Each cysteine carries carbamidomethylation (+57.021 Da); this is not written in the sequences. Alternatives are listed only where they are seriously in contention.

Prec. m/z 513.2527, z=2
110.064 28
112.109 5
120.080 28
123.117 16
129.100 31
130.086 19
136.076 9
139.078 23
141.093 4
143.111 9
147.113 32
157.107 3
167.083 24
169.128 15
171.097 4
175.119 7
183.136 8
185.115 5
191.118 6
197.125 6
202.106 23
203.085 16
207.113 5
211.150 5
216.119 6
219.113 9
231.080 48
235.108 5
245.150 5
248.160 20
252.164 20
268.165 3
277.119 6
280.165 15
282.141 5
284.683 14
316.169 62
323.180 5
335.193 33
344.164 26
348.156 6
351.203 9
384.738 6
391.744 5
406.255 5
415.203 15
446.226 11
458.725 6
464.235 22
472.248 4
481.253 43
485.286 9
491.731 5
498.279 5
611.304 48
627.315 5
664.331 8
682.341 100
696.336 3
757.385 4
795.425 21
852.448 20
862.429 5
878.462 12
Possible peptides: {"[Acetyl]-MGLAFESTK": "90%"}
Chemical formula: C45H72N10O15S; Theoretical neutral mass: 1024.4899 Da; Precursor error: +0.9 ppm; Intensity explained: 56%; Bond coverage: 8 of 8; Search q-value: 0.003; From protein: Apolipoprotein B-100 (APOB, P04114); Species: Homo sapiens
Fragment matches: 147.11 is y1, 248.16 is y2, 335.19 is y3, 464.24 is y4, 611.30 is y5, 682.34 is y6, 795.43 is y7, 852.45 is y8, 231.08 is b2, 344.16 is b3, 415.20 is b4, 130.09 is y1-NH3, 446.23 is y4-H2O, 664.33 is y6-H2O, 203.09 is a2, 316.17 is a3, 191.12 is internal-AF-CO, 219.11 is internal-AF, 277.12 is internal-FE, 348.16 is internal-AFE, 120.08 is imm(F)

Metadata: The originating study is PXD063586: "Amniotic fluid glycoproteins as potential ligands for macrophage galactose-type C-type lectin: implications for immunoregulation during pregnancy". In terms of species, the sample is from Homo sapiens. Experimental condition: material: amniotic fluid. Digestion of the proteins employed trypsin. Acquisition instrument: Orbitrap Exploris 480.